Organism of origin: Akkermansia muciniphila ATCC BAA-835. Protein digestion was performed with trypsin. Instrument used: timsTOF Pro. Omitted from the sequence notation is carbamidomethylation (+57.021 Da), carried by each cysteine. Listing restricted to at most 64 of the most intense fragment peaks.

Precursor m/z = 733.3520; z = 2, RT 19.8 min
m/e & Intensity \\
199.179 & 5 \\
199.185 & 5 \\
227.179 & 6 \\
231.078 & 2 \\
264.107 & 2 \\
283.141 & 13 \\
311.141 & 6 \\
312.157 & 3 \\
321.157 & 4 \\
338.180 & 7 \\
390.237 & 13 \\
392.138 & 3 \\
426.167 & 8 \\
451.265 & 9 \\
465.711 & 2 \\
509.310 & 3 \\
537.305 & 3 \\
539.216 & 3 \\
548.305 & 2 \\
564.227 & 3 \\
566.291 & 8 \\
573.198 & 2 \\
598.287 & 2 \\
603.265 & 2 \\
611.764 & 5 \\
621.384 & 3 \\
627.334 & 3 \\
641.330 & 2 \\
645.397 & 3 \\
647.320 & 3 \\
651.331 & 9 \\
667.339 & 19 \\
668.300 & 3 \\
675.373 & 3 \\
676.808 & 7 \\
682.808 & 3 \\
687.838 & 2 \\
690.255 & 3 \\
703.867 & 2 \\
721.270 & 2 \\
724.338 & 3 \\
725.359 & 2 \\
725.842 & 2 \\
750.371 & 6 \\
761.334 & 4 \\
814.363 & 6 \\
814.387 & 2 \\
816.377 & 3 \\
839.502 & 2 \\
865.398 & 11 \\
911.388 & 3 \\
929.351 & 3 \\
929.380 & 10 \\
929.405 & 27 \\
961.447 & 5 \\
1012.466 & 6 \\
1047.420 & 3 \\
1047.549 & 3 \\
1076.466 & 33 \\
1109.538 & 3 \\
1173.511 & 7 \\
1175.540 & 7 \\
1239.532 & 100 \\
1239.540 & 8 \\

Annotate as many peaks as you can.
ion	m/z
y2	338.180
y3	451.265
y4	566.291
y5	667.339
y7	929.405
y8	1076.466
y9	1239.532
y10²⁺	676.808
b3	390.237
b4	537.305
y2-NH3	321.157
y6-CH4SO	750.371
y7-CH4SO	865.398
y7-H2O	911.388
y8-CH4SO	1012.466
y9-CH4SO	1175.540
y10-NH3²⁺	668.300
a2	199.179
a4	509.310
YFD internal	426.167
YFDM[Oxidation] internal	573.198

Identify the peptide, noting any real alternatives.
LIYFDM[Oxidation]TDIYR
Match confidence: 99%